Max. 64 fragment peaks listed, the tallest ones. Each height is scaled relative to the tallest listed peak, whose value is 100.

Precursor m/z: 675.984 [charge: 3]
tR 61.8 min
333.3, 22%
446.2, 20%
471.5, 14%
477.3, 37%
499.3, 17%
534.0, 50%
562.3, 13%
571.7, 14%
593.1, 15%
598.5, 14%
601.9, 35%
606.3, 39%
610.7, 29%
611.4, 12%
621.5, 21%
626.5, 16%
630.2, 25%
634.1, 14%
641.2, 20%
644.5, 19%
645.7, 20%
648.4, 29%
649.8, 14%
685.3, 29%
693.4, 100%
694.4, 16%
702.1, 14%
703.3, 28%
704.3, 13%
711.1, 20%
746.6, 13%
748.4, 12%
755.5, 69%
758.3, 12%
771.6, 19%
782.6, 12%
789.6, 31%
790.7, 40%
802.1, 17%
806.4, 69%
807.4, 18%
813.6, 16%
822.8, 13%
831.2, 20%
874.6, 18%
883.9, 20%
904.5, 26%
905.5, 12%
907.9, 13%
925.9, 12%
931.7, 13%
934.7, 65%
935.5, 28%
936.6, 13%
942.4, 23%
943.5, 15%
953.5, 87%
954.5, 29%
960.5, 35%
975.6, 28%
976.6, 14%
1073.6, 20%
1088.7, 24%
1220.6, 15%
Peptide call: SATGEAWQEIM(ox)LSC(cam)LGEK, 0.99
Modifications: oxidation on M11 and carbamidomethylation on C14 | Calculated monoisotopic mass: 2024.9183 Da | Explained intensity: 56%
Annotation: y3 at 333.3, y4 or b5 at 446.2, y8²⁺ at 477.3, y9²⁺ at 534.0, y10²⁺ at 598.5, b11-H2O²⁺ at 601.9, y5 at 606.3, y6 at 693.4, y6 13C at 694.4, b7 at 703.3, b7 13C at 704.3, b13²⁺ at 711.1, y12²⁺ at 755.5, b14²⁺ or y13²⁺ at 790.7, y7 at 806.4, y7 13C at 807.4, y15²⁺ at 883.9, y16²⁺ at 934.7, b9-H2O at 942.4, b9-H2O 13C at 943.5, y8 at 953.5, y8 13C at 954.5, b9 at 960.5, b10 at 1073.6, b11 at 1220.6

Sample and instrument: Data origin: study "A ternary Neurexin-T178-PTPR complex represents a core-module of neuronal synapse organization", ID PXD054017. Organisms in this study: Mus musculus and Rattus norvegicus. Experimental condition: material: brain membrane fraction; treatment: affinity purification with anti-CAC1E; method: Orbitrap Elite, CID top10. The protease here was trypsin. The peptide ions were fragmented by CID. Expect fragment mass errors of up to 0.5 m/z.